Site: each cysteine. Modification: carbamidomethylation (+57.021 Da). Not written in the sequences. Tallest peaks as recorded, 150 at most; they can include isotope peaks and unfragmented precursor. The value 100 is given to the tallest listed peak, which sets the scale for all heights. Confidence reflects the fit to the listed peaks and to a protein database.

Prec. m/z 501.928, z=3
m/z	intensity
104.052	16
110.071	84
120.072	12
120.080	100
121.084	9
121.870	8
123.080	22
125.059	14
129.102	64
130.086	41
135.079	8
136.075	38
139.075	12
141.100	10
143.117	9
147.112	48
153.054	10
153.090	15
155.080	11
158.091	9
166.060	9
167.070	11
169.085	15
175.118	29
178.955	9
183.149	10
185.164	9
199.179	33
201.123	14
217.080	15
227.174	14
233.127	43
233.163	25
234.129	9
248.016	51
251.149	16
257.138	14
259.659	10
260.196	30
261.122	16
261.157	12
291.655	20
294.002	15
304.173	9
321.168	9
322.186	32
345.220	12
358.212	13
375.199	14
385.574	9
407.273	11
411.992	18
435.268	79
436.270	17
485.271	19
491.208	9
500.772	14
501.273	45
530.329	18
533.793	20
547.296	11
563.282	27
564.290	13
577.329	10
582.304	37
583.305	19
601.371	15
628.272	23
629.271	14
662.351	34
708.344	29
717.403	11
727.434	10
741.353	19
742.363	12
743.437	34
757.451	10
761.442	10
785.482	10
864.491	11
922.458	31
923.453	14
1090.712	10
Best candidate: HLALM(+15.99)PYVGDMLK, probability 0.99
Modifications: oxidation on M5; Monoisotopic mass: 1502.7625 Da; Matched intensity: 39%; Order not shown by the fragments: H1-L2, P6-Y7, G9-M11
Fragment ions: imm M 104.052, imm H 110.071, y(1)-H2O 129.102, y(1)-NH3 130.086, imm Y 136.075, y(1) 147.112, b(2) 251.149, y(2) 260.196, b(5)²⁺ 291.655, b(3)-H2O 304.173, b(3) 322.186, a(4) 407.273, b(4) 435.268, b(4) iso1 436.270, y(5) 563.282, y(5) iso1 564.290, b(5) 582.304, b(5) iso1 583.305, y(6) 662.351, y(8) 922.458, y(8) iso1 923.453

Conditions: Metaproteomics of free-living bacterioplankton (0.2–3 µm) during a North Sea spring phytoplankton bloom, sampled at 7 am and 9 pm on three consecutive days to resolve semi-diurnal changes, plus single morning samples six days before and four days after to capture longer-term changes. Each filter was analysed in replicate by gel fractionation LC-MS/MS. The enzyme used for digestion was trypsin. How were the spectra acquired? On Q Exactive, using HCD.